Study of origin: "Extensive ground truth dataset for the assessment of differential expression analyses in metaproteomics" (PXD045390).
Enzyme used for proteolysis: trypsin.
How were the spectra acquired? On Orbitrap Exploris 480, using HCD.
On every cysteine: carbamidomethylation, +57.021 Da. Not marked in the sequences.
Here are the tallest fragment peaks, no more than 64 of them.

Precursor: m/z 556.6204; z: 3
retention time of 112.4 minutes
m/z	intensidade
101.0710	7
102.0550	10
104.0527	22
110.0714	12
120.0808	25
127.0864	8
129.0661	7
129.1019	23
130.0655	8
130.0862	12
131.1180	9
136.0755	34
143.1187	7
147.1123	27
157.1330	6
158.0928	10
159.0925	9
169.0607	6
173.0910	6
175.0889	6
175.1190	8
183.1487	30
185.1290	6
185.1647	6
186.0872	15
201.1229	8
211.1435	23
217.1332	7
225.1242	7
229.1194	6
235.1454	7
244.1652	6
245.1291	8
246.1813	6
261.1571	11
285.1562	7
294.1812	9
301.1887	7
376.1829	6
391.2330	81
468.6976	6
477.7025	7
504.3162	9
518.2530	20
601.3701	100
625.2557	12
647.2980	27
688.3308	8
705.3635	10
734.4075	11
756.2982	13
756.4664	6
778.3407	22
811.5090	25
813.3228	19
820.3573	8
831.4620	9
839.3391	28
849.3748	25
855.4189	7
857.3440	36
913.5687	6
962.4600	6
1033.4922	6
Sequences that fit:
1) N[+0.9840]GTVHDMTPLPLPFK (0.95)
Modified residues: deamidation on N1
Molecular formula: C76H118N18O22S
Calculated mass: 1666.8389 Da
Explained intensity: 56%
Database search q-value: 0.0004
Neutral mass: 1666.839 Da
Order not shown by the fragments: N1-D6
Peak labels:
m/z 104.0527: imm(M)
m/z 110.0714: imm(H)
m/z 120.0808: imm(F)
m/z 129.1019: y1-H2O
m/z 130.0862: y1-NH3
m/z 147.1123: y1
m/z 183.1487: PL-CO internal
m/z 201.1229: TV internal
m/z 211.1435: PL internal
m/z 217.1332: PF-CO internal
m/z 245.1291: PF internal
m/z 294.1812: y2
m/z 301.1887: y5²⁺
m/z 391.2330: y3
m/z 468.6976: b9-H2O²⁺
m/z 477.7025: b9²⁺
m/z 504.3162: y4
m/z 601.3701: y5
m/z 625.2557: b6
m/z 756.2982: b7
m/z 811.5090: y7
m/z 839.3391: b8-H2O
m/z 857.3440: b8